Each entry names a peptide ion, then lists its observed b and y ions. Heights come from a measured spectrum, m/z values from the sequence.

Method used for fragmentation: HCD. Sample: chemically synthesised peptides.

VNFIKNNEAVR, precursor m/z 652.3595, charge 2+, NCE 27
175.119 190 y1
214.119 579 b2
274.187 40 y2
345.224 140 y3
361.187 889 b3
415.730 140 b7^2+
472.270 140 y8^2+
474.271 190 b4
545.804 749 y9^2+
588.310 150 y5
602.366 10 b5
602.825 549 y10^2+
702.353 769 y6
716.409 40 b6
830.452 999 b7
943.532 400 y8
959.495 40 b8
1030.532 20 b9
1090.600 220 y9
1204.643 20 y10

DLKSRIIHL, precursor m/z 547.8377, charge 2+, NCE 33
132.102 190 y1
229.118 70 b2
269.161 889 y2
357.219 50 b6^2+
382.245 100 y3
413.761 70 b7^2+
433.782 559 y7^2+
482.290 999 b8^2+
490.324 410 y8^2+
495.329 50 y4
600.346 180 b5
651.430 70 y5
713.430 200 b6
738.462 629 y6
826.515 909 b7
866.557 559 y7
963.573 70 b8

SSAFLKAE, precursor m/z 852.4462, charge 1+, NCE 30
148.060 150 y1
246.108 490 b3
347.193 839 y3
393.177 999 b4
460.277 330 y4
506.261 500 b5
607.345 70 y5
705.393 529 b7

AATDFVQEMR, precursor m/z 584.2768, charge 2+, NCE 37
143.081 460 b2
175.119 889 y1
244.129 100 b3
306.159 579 y2
359.156 60 b4
435.202 280 y3
563.261 999 y4
662.329 929 y5
809.397 969 y6
924.424 649 y7
1025.472 390 y8
1096.509 40 y9

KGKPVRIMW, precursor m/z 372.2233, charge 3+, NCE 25
186.124 207 b2
205.097 877 y1
314.219 61 b3
333.724 97 b6^2+
336.138 97 y2
390.266 110 b7^2+
401.226 122 y6^2+
455.786 999 b8^2+
493.784 219 y8^2+
605.323 171 y4
704.391 49 y5
801.444 353 y6

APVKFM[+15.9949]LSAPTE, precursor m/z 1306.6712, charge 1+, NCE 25
169.097 10 b2
268.166 10 b3
346.161 30 y3
396.261 40 b4
417.198 10 y4
543.329 70 b5
690.364 100 b6
764.349 20 y7
803.448 220 b7
890.480 220 b8
911.418 30 y8
961.518 999 b9
1039.513 70 y9
1058.570 20 b10
1138.581 20 y10
1159.618 60 b11
1235.634 10 y11

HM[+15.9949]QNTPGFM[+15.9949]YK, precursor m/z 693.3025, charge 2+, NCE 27
147.113 20 y1
285.102 90 b2
310.176 50 y2
457.212 20 y3
527.203 10 b4
624.773 40 y10^2+
628.251 70 b5
661.301 999 y5
758.354 130 y6
782.325 20 b7
859.402 30 y7
929.393 30 b8
973.445 30 y8
1076.429 30 b9
1101.503 80 y9
1248.539 30 y10